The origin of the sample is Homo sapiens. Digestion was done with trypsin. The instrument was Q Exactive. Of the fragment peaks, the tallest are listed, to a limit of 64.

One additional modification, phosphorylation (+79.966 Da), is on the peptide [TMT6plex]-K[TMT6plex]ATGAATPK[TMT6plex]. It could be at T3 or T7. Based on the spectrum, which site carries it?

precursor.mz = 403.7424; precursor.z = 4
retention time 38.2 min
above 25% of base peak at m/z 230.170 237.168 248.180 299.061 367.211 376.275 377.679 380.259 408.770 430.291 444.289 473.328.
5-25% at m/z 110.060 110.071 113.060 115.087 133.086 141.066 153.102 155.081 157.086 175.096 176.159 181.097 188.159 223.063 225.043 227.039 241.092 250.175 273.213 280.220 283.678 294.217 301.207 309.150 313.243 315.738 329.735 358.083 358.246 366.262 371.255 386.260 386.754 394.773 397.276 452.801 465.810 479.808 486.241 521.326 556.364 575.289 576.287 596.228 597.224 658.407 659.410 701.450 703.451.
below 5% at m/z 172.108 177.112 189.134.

There is a fit between b3^2 at 380.259, b4^2 at 408.770 and b5^2 at 444.289 and T7, and none between b3^2 at 380.259, b4^2 at 408.770 and b5^2 at 444.289 and T3. With the modification at T7, the peptide reads [TMT6plex]-K[TMT6plex]ATGAAT[Phospho]PK[TMT6plex].

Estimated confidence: very strong, 99%
Fragment matches:
ion	m/z
tag ion	230.170
y2^2	237.168
b1^2	294.217
b2^2	329.735
b3-H2O^2	371.255
y1	376.275
b3^2	380.259
b4^2	408.770
b5^2	444.289
y2	473.328
b6^2	479.808
b7-H3PO4^2	521.326
y3-H3PO4	556.364